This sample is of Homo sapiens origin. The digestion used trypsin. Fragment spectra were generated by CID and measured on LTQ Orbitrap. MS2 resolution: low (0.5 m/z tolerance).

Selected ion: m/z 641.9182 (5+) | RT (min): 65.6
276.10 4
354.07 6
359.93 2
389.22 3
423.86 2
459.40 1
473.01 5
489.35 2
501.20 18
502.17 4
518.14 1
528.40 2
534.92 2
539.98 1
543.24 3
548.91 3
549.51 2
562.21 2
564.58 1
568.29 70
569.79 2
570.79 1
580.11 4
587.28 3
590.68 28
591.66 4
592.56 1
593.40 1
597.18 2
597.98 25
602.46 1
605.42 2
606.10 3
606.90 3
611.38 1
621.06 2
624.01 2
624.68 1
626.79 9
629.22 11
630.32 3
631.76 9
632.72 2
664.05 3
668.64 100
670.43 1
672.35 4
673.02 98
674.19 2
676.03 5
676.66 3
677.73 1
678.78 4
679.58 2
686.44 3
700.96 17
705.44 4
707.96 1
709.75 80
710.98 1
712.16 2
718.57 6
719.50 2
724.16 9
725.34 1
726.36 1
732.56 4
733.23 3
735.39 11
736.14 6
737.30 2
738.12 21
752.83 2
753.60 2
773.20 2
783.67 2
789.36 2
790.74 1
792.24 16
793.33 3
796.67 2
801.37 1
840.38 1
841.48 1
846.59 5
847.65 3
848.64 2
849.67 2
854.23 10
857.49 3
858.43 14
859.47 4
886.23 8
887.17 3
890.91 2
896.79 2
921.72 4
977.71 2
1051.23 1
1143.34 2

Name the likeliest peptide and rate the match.
1) EELFQGDAFHQSDTHIFIIMGASGDLAKK (almost certain, 99%)

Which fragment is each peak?
501.20  b(4)-H2O
502.17  b(4)-H2O M+1
568.29  y(16)+++
631.76  y(6)
632.72  y(6) M+1
668.64  b(17)+++
718.57  y(7)
719.50  y(7) M+1
732.56  y(14)++
792.24  y(15)-H2O++
846.59  y(9)
847.65  y(9) M+1
854.23  y(24)+++

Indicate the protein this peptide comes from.
Glucose-6-phosphate 1-dehydrogenase (G6PD, P11413), residues 18 to 46.

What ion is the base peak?
Assignment for m/z 668.64: b(17)+++, i.e. the first 17 residues (EELFQGDAFHQSDTHIF), charge 3+.

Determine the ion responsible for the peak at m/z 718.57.
That's y(7) at m/z 718.57, in other words the last 7 residues (SGDLAKK), charge 1+.

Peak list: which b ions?
b17.